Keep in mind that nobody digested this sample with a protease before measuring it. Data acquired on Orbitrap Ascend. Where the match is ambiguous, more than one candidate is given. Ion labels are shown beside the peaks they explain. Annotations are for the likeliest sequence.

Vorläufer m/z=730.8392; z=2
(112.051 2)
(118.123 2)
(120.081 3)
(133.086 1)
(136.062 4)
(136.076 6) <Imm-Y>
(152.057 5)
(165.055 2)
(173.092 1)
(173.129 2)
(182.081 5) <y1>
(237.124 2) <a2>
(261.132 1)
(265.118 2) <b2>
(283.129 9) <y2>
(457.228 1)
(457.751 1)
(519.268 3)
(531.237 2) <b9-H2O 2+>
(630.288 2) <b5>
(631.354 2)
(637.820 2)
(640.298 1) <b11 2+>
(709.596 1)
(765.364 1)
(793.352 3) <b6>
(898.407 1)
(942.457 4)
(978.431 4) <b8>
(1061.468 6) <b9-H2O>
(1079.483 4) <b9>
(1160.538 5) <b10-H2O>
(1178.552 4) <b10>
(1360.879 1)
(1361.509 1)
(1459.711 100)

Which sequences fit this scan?
  YTDLHYGQTVTY [99%]